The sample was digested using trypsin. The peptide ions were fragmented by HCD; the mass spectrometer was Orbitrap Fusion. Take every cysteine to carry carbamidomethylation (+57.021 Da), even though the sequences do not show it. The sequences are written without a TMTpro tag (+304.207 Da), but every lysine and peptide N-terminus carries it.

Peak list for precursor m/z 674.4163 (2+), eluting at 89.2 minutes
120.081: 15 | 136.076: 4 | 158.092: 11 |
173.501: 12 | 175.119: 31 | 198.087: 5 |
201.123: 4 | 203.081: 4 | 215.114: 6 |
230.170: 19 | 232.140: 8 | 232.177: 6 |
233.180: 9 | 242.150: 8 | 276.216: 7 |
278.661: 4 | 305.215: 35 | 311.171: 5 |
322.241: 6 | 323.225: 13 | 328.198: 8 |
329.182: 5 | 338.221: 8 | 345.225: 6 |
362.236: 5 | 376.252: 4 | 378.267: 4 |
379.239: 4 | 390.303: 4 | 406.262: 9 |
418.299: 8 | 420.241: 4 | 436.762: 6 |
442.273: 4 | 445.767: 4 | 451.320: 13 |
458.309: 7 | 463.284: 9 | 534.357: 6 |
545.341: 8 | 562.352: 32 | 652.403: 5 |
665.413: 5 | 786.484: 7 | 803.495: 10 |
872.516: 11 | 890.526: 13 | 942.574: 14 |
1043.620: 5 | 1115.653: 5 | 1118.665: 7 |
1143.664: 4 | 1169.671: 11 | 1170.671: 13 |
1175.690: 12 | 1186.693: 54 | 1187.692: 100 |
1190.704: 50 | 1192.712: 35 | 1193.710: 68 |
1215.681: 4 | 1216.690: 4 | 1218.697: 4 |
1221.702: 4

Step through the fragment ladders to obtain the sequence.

Given a precursor m/z of 674.4163 and a charge of 2+, the neutral mass equals 1346.818 Da.

Take water plus a proton (19.018) as the start and read the y series from the C-terminus:
y1 175.119: +156.101 = R
y2 232.140: +57.021 = G
y3 345.225: +113.085 = L/I
y4 458.309: +113.084 = L/I
y5 545.341: +87.032 = S
y7 786.484: +241.143 = a gap consistent with L/I + Q
y? 942.574: +156.090 = a gap consistent with R, or G + V
Beyond the last y ion, up to the whole peptide (MH+): 405.25 = T with the terminal +304.21

b series | from N-terminus | start H+ (1.007):
b1 406.262: +405.255 = T with the terminal +304.21
b2 463.284: +57.022 = G
b3 562.352: +99.068 = V
b5 803.495: +241.143 = a gap consistent with L/I + Q
b6 890.526: +87.031 = S

So far the sequence reads TGV[gap 241.143]SLLGR, with masses in place of the unread parts. L stands for leucine or isoleucine, which have the same mass.

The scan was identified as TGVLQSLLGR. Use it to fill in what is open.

The gap of 241.143 is LQ, calculated 241.143.
Total: 1346.821 Da calculated, 1346.818 Da from the precursor.

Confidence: 0.99
Annotated peaks: 175.119 y1, 232.140 y2, 345.225 y3, 458.309 y4, 545.341 y5, 786.484 y7, 942.574 y9, 406.262 b1, 463.284 b2, 562.352 b3, 803.495 b5, 890.526 b6, 158.092 y1-NH3, 215.114 y2-NH3, 328.198 y3-NH3, 872.516 b6-H2O, 378.267 a1, 534.357 a3, 665.413 prec-H2O^2, 311.171 LQS-H2O internal, 329.182 LQS internal, 305.215 tag ion